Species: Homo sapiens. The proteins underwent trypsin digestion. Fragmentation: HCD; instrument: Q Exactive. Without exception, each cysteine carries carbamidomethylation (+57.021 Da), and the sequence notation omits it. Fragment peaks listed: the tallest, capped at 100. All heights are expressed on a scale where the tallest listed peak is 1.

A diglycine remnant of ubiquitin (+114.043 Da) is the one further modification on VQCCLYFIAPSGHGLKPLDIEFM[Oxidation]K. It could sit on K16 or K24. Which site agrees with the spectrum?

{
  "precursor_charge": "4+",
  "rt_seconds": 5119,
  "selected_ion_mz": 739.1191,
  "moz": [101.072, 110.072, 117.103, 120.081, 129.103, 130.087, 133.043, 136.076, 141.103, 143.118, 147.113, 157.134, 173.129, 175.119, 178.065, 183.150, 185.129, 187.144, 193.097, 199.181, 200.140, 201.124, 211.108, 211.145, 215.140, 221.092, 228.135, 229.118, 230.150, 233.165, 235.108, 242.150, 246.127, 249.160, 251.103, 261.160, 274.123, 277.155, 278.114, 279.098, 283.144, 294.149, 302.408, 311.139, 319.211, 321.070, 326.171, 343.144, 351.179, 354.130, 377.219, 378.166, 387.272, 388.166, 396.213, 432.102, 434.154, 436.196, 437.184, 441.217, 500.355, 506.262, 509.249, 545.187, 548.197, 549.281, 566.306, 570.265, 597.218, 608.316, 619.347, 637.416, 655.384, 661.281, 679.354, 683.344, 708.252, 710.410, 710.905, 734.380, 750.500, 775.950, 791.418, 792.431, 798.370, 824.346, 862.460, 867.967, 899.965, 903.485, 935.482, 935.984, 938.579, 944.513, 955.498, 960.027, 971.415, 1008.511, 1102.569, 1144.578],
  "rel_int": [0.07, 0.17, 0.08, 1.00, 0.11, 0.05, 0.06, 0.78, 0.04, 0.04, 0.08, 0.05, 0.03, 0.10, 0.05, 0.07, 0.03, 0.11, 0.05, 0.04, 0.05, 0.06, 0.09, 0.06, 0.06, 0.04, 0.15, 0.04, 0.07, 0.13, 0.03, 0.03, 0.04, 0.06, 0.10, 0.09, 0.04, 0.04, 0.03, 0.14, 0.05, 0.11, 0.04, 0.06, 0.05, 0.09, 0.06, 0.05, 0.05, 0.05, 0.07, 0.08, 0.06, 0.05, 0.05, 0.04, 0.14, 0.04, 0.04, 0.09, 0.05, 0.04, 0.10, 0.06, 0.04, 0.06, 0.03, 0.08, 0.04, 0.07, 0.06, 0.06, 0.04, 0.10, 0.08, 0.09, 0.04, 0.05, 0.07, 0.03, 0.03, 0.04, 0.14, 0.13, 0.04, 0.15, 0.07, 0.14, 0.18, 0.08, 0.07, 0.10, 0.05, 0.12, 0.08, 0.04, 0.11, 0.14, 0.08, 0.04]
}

VQCCLYFIAPSGHGLK[GG]PLDIEFM[Oxidation]K, modified at K16. The ions y2 at 294.149, y3 at 441.217 and y8 at 1008.511 fit K16 and not K24.

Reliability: almost certain
Peak assignments: 147.113 y1, 294.149 y2, 441.217 y3, 570.265 y4, 683.344 y5, 798.370 y6, 1008.511 y8, 899.965 y15^2, 935.482 y16^2, 228.135 b2, 388.166 b3, 548.197 b4, 661.281 b5, 824.346 b6, 971.415 b7, 129.103 y1-H2O, 130.087 y1-NH3, 230.150 y2-CH4SO, 377.219 y3-CH4SO, 506.262 y4-CH4SO, 619.347 y5-CH4SO, 944.513 y8-CH4SO, 867.967 y15-CH4SO^2, 903.485 y16-CH4SO^2, 211.108 b2-NH3, 200.140 a2, 157.134 internal IA-CO, 183.150 internal PL-CO, 185.129 internal IA, 201.124 internal LD-CO, 211.145 internal PL, 229.118 internal LD, 233.165 internal FI-CO, 246.127 internal CL-CO, 249.160 internal LY-CO, 261.160 internal FI, 274.123 internal CL, 277.155 internal LY, 283.144 internal YF-CO, 311.139 internal YF, 321.070 internal CC, 326.171 internal PLD, 434.154 internal CCL, 436.196 internal PSGHG, 437.184 internal CLY, 549.281 internal PSGHGL, 597.218 internal CCLY, 101.072 Q immonium, 110.072 H immonium, 120.081 F immonium, 133.043 C(cam) immonium, 136.076 Y immonium, 935.984 y16^2 13C